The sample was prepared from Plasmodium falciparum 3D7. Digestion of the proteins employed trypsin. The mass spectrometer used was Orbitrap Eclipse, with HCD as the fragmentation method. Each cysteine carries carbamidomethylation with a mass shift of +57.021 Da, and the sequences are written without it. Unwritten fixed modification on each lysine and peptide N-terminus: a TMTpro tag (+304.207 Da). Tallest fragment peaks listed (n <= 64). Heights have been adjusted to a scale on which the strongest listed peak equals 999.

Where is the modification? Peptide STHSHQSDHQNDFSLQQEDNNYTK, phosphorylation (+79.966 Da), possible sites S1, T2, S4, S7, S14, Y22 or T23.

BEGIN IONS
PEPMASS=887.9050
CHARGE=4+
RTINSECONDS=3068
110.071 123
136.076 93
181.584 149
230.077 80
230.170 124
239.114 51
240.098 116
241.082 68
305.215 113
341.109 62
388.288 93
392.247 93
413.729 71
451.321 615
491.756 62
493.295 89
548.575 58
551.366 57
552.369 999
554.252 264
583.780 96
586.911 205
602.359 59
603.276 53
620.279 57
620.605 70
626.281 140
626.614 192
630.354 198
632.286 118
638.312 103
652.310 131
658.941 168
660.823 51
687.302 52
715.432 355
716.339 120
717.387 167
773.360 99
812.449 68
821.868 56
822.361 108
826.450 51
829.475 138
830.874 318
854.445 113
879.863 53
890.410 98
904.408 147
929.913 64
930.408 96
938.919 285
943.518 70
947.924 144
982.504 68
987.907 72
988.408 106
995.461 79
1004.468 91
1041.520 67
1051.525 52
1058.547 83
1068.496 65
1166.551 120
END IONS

b4 at 717.387, b5 at 854.445 and b6 at 982.504 can be matched with the modification on S7, but not with it on S4. With the modification on S7 there is a fit to b3 at 630.354, b4 at 717.387 and b5 at 854.445; with it on T2 there is not. The ions b3 at 630.354, b4 at 717.387 and b5 at 854.445 fit S7 and not S1. The position is S7, as in STHSHQS(+79.97)DHQNDFSLQQEDNNYTK.

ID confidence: 0.99
Fragment ions: 451.321 [y1], 552.369 [y2], 715.432 [y3], 829.475 [y4], 943.518 [y5], 1058.547 [y6], 392.247 [b1], 493.295 [b2], 630.354 [b3], 717.387 [b4], 854.445 [b5], 982.504 [b6], 491.756 [b6^2+], 879.863 [b12^2+], 586.911 [b12^3+], 812.449 [y4-NH3], 1041.520 [y6-NH3], 1051.525 [b7-H3PO4], 1166.551 [b8-H3PO4], 583.780 [b8-H3PO4^2+], 652.310 [b9-H3PO4^2+], 716.339 [b10-H3PO4^2+], 773.360 [b11-H3PO4^2+], 830.874 [b12-H3PO4^2+], 904.408 [b13-H3PO4^2+], 947.924 [b14-H3PO4^2+], 987.907 [b14-H2O^2+], 988.408 [b14-NH3^2+], 1004.468 [b15-H3PO4^2+], 1068.496 [b16-H3PO4^2+], 602.359 [a3], 826.450 [a5], 230.077 [int ND], 239.114 [int TH], 110.071 [immonium H], 136.076 [immonium Y], 305.215 [tag ion]